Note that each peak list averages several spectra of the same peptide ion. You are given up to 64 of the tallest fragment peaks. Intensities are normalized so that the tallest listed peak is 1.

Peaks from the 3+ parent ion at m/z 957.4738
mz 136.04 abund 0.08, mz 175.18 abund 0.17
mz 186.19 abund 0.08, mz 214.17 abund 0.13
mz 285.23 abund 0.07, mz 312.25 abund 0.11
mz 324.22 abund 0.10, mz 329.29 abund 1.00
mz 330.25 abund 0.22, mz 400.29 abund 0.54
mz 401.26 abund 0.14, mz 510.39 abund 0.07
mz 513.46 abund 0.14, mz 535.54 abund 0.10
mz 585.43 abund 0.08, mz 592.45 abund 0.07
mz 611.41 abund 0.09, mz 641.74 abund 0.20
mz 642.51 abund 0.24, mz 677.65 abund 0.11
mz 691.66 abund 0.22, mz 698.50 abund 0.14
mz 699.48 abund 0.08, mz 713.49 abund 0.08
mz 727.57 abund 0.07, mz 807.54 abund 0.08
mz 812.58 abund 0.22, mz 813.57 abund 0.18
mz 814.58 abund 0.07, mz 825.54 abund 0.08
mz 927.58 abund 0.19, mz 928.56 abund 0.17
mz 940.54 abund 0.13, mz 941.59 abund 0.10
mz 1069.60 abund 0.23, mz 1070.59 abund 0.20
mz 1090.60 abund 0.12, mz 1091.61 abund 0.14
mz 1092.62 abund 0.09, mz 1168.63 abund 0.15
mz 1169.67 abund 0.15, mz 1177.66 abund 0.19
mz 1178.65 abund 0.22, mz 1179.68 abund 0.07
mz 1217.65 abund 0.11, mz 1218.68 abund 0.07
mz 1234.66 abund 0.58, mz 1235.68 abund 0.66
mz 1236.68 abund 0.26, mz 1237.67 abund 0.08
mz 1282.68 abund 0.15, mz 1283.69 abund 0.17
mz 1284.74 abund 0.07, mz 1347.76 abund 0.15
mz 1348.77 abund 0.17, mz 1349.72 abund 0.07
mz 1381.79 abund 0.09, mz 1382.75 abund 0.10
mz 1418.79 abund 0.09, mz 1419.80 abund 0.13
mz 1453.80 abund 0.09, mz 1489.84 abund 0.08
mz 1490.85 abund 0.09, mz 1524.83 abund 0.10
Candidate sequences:
#1 VSHWTTLDEVNVAAIGSYDNGQIAPGR | 0.99
Elemental formula: C125H192N36O42; Monoisotopic mass: 2869.3995 Da; Intensity explained: 65%
Identified fragments: {"Y immonium": 136.04, "y1": 175.18, "y2-H2O": 214.17, "y3-NH3": 312.25, "b3": 324.22, "y3": 329.29, "y4": 400.29, "y4 13C": 401.26, "b4": 510.39, "y5": 513.46, "b9++": 535.54, "b5": 611.41, "b12++": 691.66, "y7": 698.50, "y7 13C": 699.48, "b7-H2O": 807.54, "y8": 812.58, "b7": 825.54, "y9": 927.58, "b8": 940.54, "b9": 1069.60, "y10": 1090.60, "b10": 1168.63, "y11": 1177.66, "y12-NH3": 1217.65, "y12-NH3 13C": 1218.68, "y12": 1234.66, "b23++": 1235.68, "b11": 1282.68, "y13": 1347.76, "b26++": 1348.77, "b12": 1381.79, "y14": 1418.79, "y15": 1489.84, "y15 13C": 1490.85}

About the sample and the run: Taxonomy: Zea mays. The fragmentation method was HCD. Fragment m/z values are accurate only to about 0.5.